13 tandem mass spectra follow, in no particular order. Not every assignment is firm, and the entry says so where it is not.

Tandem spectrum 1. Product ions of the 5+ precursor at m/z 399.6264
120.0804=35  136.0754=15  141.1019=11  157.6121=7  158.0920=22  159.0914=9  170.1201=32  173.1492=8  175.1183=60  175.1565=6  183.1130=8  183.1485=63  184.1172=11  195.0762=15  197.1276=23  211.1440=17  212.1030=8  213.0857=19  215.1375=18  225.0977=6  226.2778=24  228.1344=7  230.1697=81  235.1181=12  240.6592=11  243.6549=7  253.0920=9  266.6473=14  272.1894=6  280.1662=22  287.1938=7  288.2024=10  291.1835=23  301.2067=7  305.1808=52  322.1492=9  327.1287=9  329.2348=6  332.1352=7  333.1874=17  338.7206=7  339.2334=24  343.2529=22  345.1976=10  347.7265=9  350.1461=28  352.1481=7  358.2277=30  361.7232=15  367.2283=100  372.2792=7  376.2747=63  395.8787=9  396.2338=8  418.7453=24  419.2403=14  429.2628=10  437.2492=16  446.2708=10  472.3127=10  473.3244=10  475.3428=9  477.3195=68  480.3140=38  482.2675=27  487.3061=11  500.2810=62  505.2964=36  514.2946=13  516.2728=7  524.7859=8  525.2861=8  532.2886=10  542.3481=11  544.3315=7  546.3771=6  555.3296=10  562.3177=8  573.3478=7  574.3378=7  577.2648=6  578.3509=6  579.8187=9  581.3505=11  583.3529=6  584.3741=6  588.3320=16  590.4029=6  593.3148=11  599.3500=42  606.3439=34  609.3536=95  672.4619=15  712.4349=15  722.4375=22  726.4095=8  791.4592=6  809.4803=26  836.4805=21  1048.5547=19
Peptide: [+229.1629]-HLEINPDHPIVET[-18.0106]LR - 70% or [+229.1629]-HLEINPDHPIVE[-18.0106]TLR - 20%
Localization is not certain.
Precursor neutral mass: 1993.096 Da
Identified fragments (top candidate): 158.09 -> y1-NH3, 175.12 -> y1, 184.12 -> b1^2+, 230.17 -> cleaved tag, 240.66 -> b2^2+, 288.20 -> y2, 305.18 -> b3^2+, 327.13 -> internal NPD, 339.23 -> a1, 350.15 -> internal PDH, 361.72 -> b4^2+, 367.23 -> b1, 395.88 -> b8^3+, 418.75 -> b5^2+, 480.31 -> b2, 482.27 -> y4-H2O, 500.28 -> y4, 516.27 -> b7-NH3^2+, 524.79 -> b7^2+, 525.29 -> b7^2+ isotope, 579.82 -> y10^2+, 593.31 -> b8^2+, 599.35 -> y5, 609.35 -> b3, 712.43 -> y6, 722.44 -> b4, 809.48 -> y7, 836.48 -> b5, 1048.55 -> b7

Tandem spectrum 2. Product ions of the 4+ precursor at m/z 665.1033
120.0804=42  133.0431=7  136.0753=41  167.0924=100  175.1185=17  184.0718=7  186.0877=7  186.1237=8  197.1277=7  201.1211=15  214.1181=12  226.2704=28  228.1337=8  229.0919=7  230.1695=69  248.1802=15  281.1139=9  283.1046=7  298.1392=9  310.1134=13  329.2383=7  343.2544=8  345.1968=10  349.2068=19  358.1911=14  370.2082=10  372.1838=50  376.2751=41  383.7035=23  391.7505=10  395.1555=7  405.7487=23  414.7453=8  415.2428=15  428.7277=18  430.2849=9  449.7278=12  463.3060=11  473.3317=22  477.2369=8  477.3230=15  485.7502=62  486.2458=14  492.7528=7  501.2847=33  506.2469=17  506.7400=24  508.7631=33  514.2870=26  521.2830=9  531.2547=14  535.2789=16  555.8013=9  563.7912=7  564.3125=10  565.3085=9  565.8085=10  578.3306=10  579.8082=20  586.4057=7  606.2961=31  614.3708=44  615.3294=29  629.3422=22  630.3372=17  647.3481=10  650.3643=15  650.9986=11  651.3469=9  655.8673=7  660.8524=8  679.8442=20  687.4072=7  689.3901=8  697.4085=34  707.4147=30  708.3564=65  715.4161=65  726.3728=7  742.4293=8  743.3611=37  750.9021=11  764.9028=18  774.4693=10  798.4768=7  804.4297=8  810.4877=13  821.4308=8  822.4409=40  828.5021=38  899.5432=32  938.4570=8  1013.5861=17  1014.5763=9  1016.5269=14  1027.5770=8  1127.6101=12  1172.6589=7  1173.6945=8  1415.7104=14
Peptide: [+229.1629]-ERVEAVNMAEGIIH[+57.0215]DTETK[+229.1629] - 75%
Precursor neutral mass: 2656.384 Da
Identified fragments: 230.17 -> cleaved tag, 376.28 -> y1, 477.32 -> y2, 508.76 -> y6^2+, 514.29 -> b7^2+, 565.31 -> y7^2+, 565.81 -> y7^2+ isotope, 579.81 -> b8^2+, 614.37 -> b3, 615.33 -> b9^2+, 650.36 -> y9^2+, 651.00 -> b15^3+, 660.85 -> prec-NH3^4+, 679.84 -> b10^2+, 689.39 -> y4-H2O, 707.41 -> y4, 708.36 -> b11^2+, 764.90 -> b12^2+, 804.43 -> y5-H2O, 821.43 -> b13^2+, 822.44 -> y5, 1016.53 -> y6, 1027.58 -> b7, 1415.71 -> b11

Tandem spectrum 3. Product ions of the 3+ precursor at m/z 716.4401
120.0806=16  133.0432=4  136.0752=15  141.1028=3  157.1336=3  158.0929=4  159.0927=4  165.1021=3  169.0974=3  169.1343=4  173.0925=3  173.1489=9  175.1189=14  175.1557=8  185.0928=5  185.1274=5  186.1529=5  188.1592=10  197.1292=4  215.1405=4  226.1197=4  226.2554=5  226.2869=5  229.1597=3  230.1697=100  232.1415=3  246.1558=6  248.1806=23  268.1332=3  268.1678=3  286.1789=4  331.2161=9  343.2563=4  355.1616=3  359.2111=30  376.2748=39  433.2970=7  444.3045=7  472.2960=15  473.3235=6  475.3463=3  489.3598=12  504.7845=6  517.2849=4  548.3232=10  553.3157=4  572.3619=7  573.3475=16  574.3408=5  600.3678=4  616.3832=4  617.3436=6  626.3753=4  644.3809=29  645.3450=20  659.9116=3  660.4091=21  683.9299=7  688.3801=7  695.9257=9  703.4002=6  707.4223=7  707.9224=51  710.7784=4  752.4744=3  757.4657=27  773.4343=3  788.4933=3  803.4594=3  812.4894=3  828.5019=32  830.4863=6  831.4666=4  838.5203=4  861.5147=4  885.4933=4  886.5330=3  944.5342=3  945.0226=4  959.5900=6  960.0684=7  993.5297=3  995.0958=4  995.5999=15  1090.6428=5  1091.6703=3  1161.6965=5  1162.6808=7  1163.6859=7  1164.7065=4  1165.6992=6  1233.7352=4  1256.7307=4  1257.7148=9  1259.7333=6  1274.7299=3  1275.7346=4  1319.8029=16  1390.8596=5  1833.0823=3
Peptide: [+229.1629]-EITALAPSTM[+57.0215]K[+229.1629]IK[+229.1629] - 75%
Precursor neutral mass: 2146.298 Da
Identified fragments: 230.17 -> cleaved tag, 331.22 -> a1, 359.21 -> b1, 376.27 -> y1, 444.30 -> a2, 472.30 -> b2, 489.36 -> y2, 573.35 -> b3, 616.38 -> a4, 626.38 -> b4-H2O, 644.38 -> b4, 660.41 -> y7^2+, 695.93 -> y8^2+, 752.47 -> y9^2+, 757.47 -> b5, 828.50 -> b6, 838.52 -> y11^2+, 886.53 -> b12^2+, 1319.80 -> y7, 1390.86 -> y8

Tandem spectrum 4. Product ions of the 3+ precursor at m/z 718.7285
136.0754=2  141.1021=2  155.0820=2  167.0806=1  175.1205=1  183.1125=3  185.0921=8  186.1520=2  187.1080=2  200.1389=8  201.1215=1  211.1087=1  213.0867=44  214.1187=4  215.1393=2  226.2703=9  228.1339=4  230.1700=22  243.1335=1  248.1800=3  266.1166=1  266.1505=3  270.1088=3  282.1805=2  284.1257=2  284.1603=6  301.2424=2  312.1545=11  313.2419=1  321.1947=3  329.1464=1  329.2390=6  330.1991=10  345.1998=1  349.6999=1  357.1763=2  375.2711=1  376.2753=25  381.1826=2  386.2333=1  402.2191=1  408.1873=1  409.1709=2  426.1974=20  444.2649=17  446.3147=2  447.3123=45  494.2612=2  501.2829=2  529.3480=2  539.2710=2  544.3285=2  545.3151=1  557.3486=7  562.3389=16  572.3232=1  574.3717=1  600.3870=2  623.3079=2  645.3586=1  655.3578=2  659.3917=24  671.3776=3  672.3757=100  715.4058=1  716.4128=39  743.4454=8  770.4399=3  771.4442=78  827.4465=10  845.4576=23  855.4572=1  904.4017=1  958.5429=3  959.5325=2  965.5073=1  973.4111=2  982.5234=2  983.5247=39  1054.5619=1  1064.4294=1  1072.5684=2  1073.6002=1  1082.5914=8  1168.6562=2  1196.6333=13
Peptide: no confident match
Precursor neutral mass: 2153.164 Da

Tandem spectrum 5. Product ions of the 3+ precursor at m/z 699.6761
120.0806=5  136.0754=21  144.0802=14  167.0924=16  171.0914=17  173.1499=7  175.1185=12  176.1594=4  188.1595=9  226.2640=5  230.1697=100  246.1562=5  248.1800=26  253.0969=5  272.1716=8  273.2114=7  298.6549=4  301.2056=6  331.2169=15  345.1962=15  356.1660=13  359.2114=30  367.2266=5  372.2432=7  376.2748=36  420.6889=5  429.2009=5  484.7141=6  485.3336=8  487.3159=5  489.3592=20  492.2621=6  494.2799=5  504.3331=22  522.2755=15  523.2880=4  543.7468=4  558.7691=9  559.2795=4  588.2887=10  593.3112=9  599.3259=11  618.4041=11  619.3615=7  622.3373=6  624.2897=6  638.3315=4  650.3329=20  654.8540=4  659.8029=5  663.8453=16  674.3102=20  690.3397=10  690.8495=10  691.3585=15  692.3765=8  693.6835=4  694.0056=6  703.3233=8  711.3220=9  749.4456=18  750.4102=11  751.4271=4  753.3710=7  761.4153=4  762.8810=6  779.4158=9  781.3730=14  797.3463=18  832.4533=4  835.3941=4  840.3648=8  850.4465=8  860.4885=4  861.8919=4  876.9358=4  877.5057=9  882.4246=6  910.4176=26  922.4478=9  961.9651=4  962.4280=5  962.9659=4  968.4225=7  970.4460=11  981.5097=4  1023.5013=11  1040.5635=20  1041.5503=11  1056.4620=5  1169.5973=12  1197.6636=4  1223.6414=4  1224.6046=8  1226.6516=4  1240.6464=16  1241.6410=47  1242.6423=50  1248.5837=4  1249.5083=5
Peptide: [+229.1629]-DFTVSAMH[+57.0215]GDMDQK[+229.1629] - 75%
Precursor neutral mass: 2096.006 Da
Identified fragments: 120.08 -> F immonium, 230.17 -> cleaved tag, 345.20 -> b1, 376.27 -> y1, 487.32 -> y2-NH3, 492.26 -> b2, 504.33 -> y2, 558.77 -> y7^2+, 588.29 -> b8^2+, 593.31 -> b3, 619.36 -> y3, 624.29 -> y8^2+, 659.80 -> y9^2+, 674.31 -> b10^2+, 692.38 -> b4, 693.68 -> prec-H2O^3+, 694.01 -> prec-NH3^3+, 703.32 -> y10^2+, 750.41 -> y4, 779.42 -> b5, 797.35 -> b12^2+, 850.45 -> b6, 922.45 -> y6

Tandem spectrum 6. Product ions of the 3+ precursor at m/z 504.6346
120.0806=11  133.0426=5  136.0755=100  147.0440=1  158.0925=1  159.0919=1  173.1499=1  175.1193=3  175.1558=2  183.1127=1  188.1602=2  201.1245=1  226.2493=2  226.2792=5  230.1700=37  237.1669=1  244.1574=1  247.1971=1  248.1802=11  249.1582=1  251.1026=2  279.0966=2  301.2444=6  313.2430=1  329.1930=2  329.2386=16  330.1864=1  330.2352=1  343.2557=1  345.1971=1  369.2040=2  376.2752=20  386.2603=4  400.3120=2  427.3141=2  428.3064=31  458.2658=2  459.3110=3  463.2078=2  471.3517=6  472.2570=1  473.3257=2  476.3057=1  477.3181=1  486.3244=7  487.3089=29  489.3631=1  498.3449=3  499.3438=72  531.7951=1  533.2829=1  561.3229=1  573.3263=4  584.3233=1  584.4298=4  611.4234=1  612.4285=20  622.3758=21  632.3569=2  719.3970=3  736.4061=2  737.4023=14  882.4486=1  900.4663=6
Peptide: [+229.1629]-VVAIYDYT[-18.0106]K[+229.1629] - 80%
Precursor neutral mass: 1510.882 Da
Identified fragments: 136.08 -> Y immonium, 230.17 -> cleaved tag, 251.10 -> internal YD-CO, 279.10 -> internal YD, 301.24 -> a1, 329.24 -> b1, 369.20 -> y4^2+, 376.28 -> y1, 400.31 -> a2, 428.31 -> b2, 459.31 -> y2, 471.35 -> a3, 499.34 -> b3, 584.43 -> a4, 612.43 -> b4, 622.38 -> y3, 719.40 -> y4-H2O, 737.40 -> y4, 882.45 -> y5-H2O, 900.47 -> y5

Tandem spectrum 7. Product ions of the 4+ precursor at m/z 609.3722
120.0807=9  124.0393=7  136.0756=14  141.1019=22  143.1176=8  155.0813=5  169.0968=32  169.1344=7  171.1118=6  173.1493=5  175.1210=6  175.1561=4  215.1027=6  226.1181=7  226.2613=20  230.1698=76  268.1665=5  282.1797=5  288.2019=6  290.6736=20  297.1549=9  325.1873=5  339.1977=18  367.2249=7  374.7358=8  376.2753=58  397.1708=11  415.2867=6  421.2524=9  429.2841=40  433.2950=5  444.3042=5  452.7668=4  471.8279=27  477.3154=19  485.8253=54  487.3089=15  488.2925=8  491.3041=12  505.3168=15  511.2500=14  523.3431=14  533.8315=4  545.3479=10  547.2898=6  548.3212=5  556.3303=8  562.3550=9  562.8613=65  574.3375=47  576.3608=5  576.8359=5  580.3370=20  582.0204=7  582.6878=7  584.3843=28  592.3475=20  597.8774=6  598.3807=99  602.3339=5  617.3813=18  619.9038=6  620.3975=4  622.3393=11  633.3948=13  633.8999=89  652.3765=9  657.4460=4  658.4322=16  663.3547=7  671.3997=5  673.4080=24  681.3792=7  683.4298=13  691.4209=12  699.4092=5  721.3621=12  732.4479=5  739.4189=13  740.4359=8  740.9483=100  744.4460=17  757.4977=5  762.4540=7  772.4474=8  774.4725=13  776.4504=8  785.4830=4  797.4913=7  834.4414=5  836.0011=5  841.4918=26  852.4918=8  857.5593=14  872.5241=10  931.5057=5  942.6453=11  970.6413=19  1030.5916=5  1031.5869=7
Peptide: not identified
Precursor neutral mass: 2433.460 Da

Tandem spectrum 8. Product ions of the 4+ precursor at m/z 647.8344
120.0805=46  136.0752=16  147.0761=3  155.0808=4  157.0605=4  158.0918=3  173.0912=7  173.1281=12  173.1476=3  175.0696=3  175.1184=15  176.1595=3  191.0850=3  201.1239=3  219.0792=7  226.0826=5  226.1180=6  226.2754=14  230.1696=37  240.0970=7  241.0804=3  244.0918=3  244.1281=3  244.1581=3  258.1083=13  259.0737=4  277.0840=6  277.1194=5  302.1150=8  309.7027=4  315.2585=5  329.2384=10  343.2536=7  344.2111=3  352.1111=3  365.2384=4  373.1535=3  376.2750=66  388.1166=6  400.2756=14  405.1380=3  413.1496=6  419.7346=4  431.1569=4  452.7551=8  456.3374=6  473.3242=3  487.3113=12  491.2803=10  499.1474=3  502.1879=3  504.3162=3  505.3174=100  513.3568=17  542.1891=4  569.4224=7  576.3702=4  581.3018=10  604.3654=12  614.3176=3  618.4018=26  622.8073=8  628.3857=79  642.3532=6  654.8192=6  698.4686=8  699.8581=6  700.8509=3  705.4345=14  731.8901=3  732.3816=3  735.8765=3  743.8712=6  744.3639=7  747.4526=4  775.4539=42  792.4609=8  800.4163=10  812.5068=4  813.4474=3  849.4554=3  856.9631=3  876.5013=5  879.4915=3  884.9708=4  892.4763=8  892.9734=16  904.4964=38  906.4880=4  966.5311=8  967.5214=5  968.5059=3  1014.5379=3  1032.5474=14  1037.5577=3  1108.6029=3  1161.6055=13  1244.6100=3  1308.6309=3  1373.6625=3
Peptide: [+229.1629]-VALDFEQEM[+15.9949]ATAASSSSLEK[+229.1629] - 99%
Formula: C105[13C]8H184N24[15N]2O40S; Calculated monoisotopic mass: 2587.3093 Da; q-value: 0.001; Precursor neutral mass: 2587.308 Da
Identified fragments: 120.08 -> F immonium, 147.08 -> internal SS-CO, 155.08 -> internal AT-H2O, 157.06 -> internal SS-H2O, 173.09 -> internal AT, 173.13 -> internal SL-CO, 175.07 -> internal SS, 191.09 -> internal M[+15.9949]A-CO, 201.12 -> internal SL, 219.08 -> internal M[+15.9949]A, 226.12 -> internal ATA-H2O, 230.17 -> cleaved tag, 240.10 -> internal EQ-H2O, 244.13 -> internal ATA, 244.16 -> y2-H2O^2+, 258.11 -> internal EQ, 259.07 -> internal EM[+15.9949]-H2O, 277.08 -> internal EM[+15.9949], 277.12 -> internal FE, 309.70 -> y3^2+, 329.24 -> b1, 344.21 -> y4-H2O^2+, 376.28 -> y1, 400.28 -> b2, 487.31 -> y2-H2O, 505.32 -> y2, 513.36 -> b3, 618.40 -> y3, 628.39 -> b4, 705.43 -> y4, 775.45 -> b5, 792.46 -> y5, 876.50 -> a6, 879.49 -> y6, 904.50 -> b6, 966.53 -> y7, 1014.54 -> b7-H2O, 1032.55 -> b7, 1037.56 -> y8, 1108.60 -> y9, 1161.61 -> b8, 1308.63 -> b9

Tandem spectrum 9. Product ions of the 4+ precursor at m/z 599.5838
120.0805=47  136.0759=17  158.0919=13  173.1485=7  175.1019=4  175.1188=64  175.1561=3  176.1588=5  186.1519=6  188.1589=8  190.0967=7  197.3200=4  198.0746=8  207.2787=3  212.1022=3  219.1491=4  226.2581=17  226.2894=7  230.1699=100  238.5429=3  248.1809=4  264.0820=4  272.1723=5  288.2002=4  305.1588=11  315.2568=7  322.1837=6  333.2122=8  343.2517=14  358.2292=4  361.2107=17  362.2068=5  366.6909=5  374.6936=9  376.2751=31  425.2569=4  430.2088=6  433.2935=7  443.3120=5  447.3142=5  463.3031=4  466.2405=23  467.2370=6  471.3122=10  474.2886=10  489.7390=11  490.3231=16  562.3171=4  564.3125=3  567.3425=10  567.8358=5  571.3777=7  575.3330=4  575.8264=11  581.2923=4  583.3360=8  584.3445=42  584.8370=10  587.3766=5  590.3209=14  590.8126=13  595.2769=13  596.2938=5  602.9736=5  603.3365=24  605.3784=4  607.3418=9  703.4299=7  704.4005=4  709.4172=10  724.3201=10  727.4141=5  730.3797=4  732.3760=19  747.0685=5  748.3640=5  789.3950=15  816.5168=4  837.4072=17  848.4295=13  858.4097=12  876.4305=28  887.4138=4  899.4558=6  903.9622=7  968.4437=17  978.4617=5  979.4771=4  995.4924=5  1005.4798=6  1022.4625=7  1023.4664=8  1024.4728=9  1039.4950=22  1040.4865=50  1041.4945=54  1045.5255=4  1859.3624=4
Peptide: [+229.1629]-IFVGGIK[+229.1629]EDTEEH[+57.0215]HLR - 25% or [+229.1629]-IFVGGIK[+229.1629]EDTEE[+57.0215]HHLR - 20% or [+229.1629]-LFVGGIK[+229.1629]EDTEE[+57.0215]HHLR - 20%
Precursor neutral mass: 2394.306 Da
Identified fragments (top candidate): 120.08 -> F immonium, 158.09 -> y1-NH3, 175.12 -> y1, 230.17 -> cleaved tag, 288.20 -> y2, 315.26 -> a1, 343.25 -> b1, 374.69 -> y5^2+, 425.26 -> y3, 430.21 -> y6-H2O^2+, 489.74 -> y7^2+, 490.32 -> b2, 571.38 -> b3-H2O, 587.38 -> b7^2+, 602.97 -> y13^3+, 703.43 -> b5, 709.42 -> b9^2+, 730.38 -> y5-H2O, 816.52 -> b6, 903.96 -> y13^2+, 978.46 -> y7

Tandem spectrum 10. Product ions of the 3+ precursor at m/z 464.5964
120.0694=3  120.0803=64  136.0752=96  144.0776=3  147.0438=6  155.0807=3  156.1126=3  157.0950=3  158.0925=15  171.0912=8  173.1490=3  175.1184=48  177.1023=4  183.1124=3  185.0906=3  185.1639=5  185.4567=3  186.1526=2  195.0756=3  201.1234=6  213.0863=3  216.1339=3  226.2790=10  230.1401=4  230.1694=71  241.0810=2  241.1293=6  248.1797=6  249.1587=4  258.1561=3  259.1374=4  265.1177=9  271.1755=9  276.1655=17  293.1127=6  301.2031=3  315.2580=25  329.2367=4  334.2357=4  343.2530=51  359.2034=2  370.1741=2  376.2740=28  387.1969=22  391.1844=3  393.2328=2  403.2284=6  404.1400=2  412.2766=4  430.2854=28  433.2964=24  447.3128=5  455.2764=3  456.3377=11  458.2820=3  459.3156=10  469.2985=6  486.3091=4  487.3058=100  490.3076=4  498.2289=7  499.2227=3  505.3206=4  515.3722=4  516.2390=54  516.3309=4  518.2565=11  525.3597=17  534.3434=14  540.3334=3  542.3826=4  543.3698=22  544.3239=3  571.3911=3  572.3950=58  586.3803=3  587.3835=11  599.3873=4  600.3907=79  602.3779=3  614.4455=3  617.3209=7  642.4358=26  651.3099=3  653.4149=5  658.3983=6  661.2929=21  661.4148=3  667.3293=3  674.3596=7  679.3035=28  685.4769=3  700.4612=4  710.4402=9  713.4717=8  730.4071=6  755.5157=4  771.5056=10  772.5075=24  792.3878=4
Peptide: [+229.1629]-ISGLIYEE[-18.0106]TR - 60% or [+229.1629]-ISGLIYEET[-18.0106]R - 25%
Localization is not certain.
Precursor neutral mass: 1390.767 Da
Identified fragments (top candidate): 136.08 -> Y immonium, 158.09 -> y1-NH3, 175.12 -> y1, 185.09 -> internal E[-18.0106]T-CO, 195.08 -> internal E[-18.0106]T-H2O, 213.09 -> internal E[-18.0106]T, 230.17 -> cleaved tag, 241.08 -> internal EE[-18.0106], 258.16 -> y2-H2O, 259.14 -> y2-NH3, 265.12 -> internal YE-CO, 276.17 -> y2, 293.11 -> internal YE, 315.26 -> a1, 343.25 -> b1, 370.17 -> y3-NH3, 387.20 -> y3, 412.28 -> b2-H2O, 430.29 -> b2, 459.32 -> a3, 469.30 -> b3-H2O, 487.31 -> b3, 498.23 -> y4-H2O, 516.24 -> y4, 572.40 -> a4, 600.39 -> b4, 661.29 -> y5-H2O, 679.30 -> y5, 685.48 -> a5, 713.47 -> b5, 792.39 -> y6

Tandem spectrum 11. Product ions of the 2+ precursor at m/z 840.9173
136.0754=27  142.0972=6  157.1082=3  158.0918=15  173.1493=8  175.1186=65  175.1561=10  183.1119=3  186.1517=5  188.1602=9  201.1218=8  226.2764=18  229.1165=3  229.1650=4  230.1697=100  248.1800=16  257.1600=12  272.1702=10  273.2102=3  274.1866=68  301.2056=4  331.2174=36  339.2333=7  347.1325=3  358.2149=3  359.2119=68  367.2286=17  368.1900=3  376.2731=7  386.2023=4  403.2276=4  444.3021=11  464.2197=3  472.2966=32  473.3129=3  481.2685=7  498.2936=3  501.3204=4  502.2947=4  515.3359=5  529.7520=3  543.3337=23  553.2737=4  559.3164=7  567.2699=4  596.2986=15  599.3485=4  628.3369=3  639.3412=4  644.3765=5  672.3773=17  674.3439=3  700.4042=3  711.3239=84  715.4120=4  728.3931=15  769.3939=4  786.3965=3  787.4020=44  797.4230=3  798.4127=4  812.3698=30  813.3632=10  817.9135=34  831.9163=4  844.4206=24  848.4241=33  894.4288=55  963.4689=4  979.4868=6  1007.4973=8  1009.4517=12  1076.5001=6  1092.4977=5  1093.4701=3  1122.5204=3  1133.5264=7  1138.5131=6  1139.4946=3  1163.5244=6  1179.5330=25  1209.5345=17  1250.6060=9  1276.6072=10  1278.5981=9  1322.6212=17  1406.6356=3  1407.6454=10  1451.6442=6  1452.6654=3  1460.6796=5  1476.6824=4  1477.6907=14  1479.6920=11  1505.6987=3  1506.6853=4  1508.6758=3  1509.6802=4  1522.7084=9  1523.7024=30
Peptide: [+229.1629]-ELAEDGYS[+27.9949]GVEVR - 90%
Formula: C69[13C]4H114N17[15N]O27; Calculated monoisotopic mass: 1679.8205 Da; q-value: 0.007; Precursor neutral mass: 1679.820 Da
Identified fragments: 136.08 -> Y immonium, 157.11 -> y1-H2O, 158.09 -> y1-NH3, 175.12 -> y1, 201.12 -> internal VE-CO, 229.12 -> internal VE, 230.17 -> cleaved tag, 257.16 -> y2-NH3, 274.19 -> y2, 331.22 -> a1, 359.21 -> b1, 386.20 -> y3-NH3, 403.23 -> y3, 444.30 -> a2, 472.30 -> b2, 502.29 -> y4, 515.34 -> a3, 543.33 -> b3, 559.32 -> y5, 644.38 -> a4, 672.38 -> b4, 674.34 -> y6, 769.39 -> b5-H2O, 787.40 -> b5, 831.92 -> prec-H2O^2+, 844.42 -> b6, 894.43 -> y8, 979.49 -> a7, 1007.50 -> b7, 1009.45 -> y9, 1122.52 -> b8, 1138.51 -> y10, 1179.53 -> b9, 1209.53 -> y11, 1250.61 -> a10, 1278.60 -> b10, 1322.62 -> y12, 1407.65 -> b11

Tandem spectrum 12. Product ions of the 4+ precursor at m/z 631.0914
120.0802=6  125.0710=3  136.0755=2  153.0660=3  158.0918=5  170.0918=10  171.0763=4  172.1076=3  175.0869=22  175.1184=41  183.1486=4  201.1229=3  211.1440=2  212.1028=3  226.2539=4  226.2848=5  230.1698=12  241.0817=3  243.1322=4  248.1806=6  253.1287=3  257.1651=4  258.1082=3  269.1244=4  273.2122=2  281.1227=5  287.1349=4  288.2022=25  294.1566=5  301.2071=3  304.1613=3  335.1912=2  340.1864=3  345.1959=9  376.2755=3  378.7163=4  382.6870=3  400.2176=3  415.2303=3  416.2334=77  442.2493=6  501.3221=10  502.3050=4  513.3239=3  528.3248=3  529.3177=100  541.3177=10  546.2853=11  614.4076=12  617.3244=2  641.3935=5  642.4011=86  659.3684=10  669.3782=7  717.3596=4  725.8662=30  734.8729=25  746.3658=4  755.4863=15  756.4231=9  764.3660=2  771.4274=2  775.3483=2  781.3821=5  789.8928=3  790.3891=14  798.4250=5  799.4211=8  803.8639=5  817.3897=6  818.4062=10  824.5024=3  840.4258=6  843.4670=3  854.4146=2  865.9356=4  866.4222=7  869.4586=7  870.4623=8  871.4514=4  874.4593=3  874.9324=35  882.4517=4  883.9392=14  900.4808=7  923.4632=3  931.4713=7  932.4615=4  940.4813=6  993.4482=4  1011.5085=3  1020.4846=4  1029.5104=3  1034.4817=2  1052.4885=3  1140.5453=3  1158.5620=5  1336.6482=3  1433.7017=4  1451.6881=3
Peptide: unidentified
Precursor neutral mass: 2520.336 Da

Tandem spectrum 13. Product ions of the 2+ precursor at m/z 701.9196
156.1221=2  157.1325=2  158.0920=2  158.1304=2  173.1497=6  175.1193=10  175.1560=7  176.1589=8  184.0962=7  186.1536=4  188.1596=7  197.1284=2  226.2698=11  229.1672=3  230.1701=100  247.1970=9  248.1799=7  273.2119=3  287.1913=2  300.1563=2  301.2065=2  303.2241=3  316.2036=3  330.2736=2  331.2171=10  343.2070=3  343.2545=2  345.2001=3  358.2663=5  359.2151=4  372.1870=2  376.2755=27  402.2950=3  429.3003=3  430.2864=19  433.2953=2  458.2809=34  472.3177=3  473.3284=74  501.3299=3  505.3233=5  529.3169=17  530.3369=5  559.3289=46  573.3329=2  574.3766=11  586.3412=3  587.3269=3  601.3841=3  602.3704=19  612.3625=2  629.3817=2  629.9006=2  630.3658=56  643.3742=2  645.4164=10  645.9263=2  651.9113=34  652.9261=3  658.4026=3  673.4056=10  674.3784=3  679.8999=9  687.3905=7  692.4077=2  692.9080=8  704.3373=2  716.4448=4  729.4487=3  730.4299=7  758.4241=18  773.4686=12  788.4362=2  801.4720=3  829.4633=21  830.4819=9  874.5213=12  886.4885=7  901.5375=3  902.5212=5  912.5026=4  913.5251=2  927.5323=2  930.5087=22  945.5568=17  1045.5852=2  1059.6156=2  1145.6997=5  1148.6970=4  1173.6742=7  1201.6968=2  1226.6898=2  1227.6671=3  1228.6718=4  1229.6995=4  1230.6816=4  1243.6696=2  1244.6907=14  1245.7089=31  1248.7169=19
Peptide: [+229.1629]-K[+100.0160]ATGAATPK[+229.1629] - 90%
Formula: C56[13C]8H109N13[15N]2O19; Calculated monoisotopic mass: 1401.8233 Da; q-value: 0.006; Precursor neutral mass: 1401.825 Da
Identified fragments: 230.17 -> cleaved tag, 358.27 -> y1-H2O, 376.28 -> y1, 430.29 -> a1, 458.28 -> b1, 473.33 -> y2, 529.32 -> b2, 574.38 -> y3, 602.37 -> a3, 630.37 -> b3, 645.42 -> y4, 687.39 -> b4, 692.91 -> prec-H2O^2+, 716.44 -> y5, 730.43 -> a5, 758.42 -> b5, 773.47 -> y6, 801.47 -> a6, 829.46 -> b6, 874.52 -> y7, 912.50 -> b7-H2O, 930.51 -> b7, 945.56 -> y8

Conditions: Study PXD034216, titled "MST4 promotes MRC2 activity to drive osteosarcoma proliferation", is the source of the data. Sample species: Homo sapiens. Conditions of this sample: strain: SaOS-2; material: osteosarcoma cells; tmt mix: MST4 overexpression and empty vector control, three replicates each. Peptides were generated by digestion with trypsin. MS2 spectra: HCD, acquired on Orbitrap Fusion.